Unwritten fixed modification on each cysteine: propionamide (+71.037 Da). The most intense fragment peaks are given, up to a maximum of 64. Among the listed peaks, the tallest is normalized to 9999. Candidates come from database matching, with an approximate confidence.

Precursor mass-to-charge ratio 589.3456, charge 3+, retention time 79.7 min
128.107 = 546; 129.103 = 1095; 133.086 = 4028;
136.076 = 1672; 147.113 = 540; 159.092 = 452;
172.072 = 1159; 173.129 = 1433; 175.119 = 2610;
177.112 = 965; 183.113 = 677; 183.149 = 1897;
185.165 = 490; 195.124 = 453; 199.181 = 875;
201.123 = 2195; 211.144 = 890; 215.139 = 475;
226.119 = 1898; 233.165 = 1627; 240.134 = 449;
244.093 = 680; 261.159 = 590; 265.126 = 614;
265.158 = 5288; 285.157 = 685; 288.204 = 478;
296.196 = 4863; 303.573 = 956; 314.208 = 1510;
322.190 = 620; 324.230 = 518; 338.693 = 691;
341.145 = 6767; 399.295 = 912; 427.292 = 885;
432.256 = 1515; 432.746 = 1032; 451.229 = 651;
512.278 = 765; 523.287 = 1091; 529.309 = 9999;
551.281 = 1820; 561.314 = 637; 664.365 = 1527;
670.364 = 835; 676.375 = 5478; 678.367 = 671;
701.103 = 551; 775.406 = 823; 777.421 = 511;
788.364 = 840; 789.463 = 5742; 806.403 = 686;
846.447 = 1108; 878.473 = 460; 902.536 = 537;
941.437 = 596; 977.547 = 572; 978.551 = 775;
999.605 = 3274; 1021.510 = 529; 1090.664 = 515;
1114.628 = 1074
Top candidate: VTIIPQDPILFPGSLR [0.99]
Mods: none
Theoretical neutral mass: 1765.0138 Da
Share of listed intensity explained: 71%
Protein: ATP-binding cassette sub-family C member 6 (ABCC6, G5E626)
Protein positions: 1343-1358
Protein's organism: Bos taurus
Order taken from the database: V1-T2, P5-Q6, G13-S14
Peaks accounted for:
- a2, 173.129
- y1, 175.119
- b2-H2O, 183.113
- int IP-CO, 183.149
- b2, 201.123
- int IP, 211.144
- int TI, 215.139
- int PQ, 226.119
- int LF-CO, 233.165
- int QD, 244.093
- int LF, 261.159
- y5 2+, 265.158
- y2, 288.204
- b3-H2O, 296.196
- b3, 314.208
- int IIP, 324.230
- y6 2+, 338.693
- int PQD, 341.145
- a4, 399.295
- b4, 427.292
- y4, 432.256
- y5-NH3, 512.278
- y5, 529.309
- int PQDPI, 551.281
- int PQDPIL, 664.365
- y6, 676.375
- y7, 789.463
- y8, 902.536
- y9, 999.605
- y10, 1114.628

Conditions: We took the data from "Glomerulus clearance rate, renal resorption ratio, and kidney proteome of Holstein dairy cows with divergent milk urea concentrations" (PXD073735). The sample under study is from Bos taurus. Conditions of this sample: strain: German Holstein; material: kidney cortex and medulla; medium: total mixed ration, 15% crude protein. Digestion: trypsin. The peptides were measured on Q Exactive HF.